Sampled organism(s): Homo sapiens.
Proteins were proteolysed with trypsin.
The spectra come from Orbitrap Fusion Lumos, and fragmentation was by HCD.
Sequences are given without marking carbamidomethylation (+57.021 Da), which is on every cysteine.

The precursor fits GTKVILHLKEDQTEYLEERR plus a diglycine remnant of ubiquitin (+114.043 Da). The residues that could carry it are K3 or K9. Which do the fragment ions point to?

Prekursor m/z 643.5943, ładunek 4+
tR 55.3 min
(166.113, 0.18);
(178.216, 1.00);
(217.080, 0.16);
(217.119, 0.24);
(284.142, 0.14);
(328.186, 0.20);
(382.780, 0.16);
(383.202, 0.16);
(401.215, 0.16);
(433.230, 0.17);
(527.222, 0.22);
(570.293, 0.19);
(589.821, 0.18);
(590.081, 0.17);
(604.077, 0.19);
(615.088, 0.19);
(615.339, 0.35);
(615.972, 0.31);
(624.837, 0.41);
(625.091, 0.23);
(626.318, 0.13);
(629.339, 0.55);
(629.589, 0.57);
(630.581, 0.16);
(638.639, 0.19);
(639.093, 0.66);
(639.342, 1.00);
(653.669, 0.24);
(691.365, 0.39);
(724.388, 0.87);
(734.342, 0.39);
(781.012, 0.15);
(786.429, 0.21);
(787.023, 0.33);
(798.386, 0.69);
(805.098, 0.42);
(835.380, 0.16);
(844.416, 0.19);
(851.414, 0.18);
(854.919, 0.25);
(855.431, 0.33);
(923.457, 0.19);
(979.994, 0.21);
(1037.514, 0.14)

The site that agrees with y16+++ at 691.365, y17+++ at 724.388 and y12++ at 798.386 is K3 and not K9. The residue carrying it is K3: GTK[GG]VILHLKEDQTEYLEERR.

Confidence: almost certain
Assignments:
prec-NH3++++ 639.342
y17+++ 724.388
y12++ 798.386
prec-H2O++++ 639.093
y19++++ isotope 629.589
y19++++ 629.339
y18+++ 805.098
y16+++ 691.365
y11++ 734.342
y14+++ 615.972
y13++ 854.919
y15+++ 653.669
y15++ 979.994
y18++++ 604.077
y14++ 923.457
y13+++ 570.293
y2++ 166.113
y6++ 433.230
b3+ 401.215
b3-H2O+ 383.202